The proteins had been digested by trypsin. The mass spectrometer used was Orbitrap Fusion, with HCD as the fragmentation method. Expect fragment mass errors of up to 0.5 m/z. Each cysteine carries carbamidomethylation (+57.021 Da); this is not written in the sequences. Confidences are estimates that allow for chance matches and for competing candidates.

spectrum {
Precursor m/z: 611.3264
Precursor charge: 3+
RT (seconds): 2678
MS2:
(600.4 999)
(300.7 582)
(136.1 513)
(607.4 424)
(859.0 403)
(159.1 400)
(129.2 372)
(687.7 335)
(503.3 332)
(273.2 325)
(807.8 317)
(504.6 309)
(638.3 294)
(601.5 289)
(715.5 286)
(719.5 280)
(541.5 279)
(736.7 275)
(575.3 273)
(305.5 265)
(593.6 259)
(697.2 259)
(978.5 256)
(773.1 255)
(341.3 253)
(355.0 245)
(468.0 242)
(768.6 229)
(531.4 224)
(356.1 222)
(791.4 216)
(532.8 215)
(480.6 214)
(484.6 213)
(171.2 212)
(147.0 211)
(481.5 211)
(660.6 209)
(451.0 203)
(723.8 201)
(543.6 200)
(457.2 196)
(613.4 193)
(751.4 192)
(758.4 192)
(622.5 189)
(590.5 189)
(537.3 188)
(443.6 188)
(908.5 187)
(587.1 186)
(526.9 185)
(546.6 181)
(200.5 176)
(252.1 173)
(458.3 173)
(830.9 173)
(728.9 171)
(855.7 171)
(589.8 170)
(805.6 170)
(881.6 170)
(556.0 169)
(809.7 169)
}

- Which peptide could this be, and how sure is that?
  NHLLEEQLSASAAHIAK (prob. 99%)

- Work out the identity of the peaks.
  607.4: b5 | 129.2: y1-H2O | 807.8: b15++ | 719.5: b6-NH3 | 768.6: y8 | 532.8: b9++ | 147.0: y1 | 613.4: y12++ | 252.1: b2 | 855.7: y9

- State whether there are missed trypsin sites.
  Missed sites: 0.

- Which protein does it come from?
  diguanylate cyclase (TK0001_2693, A0A2N9APL8), residues 154 to 170.